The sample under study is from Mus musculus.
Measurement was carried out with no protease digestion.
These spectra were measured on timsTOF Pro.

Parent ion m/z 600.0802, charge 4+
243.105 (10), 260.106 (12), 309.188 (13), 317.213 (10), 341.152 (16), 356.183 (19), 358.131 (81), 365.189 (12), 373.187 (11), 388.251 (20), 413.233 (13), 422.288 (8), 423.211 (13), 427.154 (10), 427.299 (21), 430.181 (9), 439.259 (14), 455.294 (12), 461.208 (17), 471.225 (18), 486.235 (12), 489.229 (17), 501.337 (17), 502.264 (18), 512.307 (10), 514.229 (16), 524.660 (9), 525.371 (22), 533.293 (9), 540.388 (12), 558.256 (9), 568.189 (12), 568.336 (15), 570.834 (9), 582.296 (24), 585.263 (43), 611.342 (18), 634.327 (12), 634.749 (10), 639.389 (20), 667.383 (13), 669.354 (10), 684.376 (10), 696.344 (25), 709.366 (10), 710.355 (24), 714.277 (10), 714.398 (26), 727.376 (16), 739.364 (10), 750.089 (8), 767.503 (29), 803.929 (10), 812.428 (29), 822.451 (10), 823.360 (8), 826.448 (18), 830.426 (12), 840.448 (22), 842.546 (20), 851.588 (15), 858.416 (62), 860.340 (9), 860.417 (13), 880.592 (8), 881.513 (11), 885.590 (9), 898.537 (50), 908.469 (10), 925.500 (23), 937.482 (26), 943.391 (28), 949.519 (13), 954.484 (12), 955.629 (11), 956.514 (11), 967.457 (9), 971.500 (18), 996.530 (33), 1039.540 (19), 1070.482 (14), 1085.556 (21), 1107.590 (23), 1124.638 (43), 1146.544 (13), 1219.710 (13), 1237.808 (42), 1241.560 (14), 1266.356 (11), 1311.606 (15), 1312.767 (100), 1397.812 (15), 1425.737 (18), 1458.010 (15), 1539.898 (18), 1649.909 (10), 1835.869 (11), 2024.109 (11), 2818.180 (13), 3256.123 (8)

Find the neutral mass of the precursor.
It is 2396.292 Da, since (m/z − 1.00728) × 4 gives that value.

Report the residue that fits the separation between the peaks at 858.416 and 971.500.
The two peaks differ by 113.084; this matches leucine or isoleucine (L/I), residue mass 113.084.

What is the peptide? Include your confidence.
MQLKPMEINPEMLNKVLAKLG
Estimated confidence: almost certain, 99%

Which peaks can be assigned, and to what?
317.213: y3, 388.251: y4, 501.337: y5, 842.546: y8, 955.629: y9, 1312.767: y12, 1539.898: y14, 260.106: b2, 373.187: b3, 365.189: b6^2, 858.416: b7, 971.500: b8, 1085.556: b9, 826.448: y15-NH3^2, 1124.638: y20-H2O^2, 356.183: b6-H2O^2, 954.484: b8-NH3, 996.530: b17-H2O^2, 830.426: a7, 455.294: internal-LNKV, 471.225: internal-PMEI, 486.235: internal-KPME, 585.263: internal-PMEIN

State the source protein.
Ubiquitin carboxyl-terminal hydrolase isozyme L1 (Uchl1, Q9R0P9), residues 1 to 21.

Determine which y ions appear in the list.
y3, y4, y5, y8, y9, y12 and y14.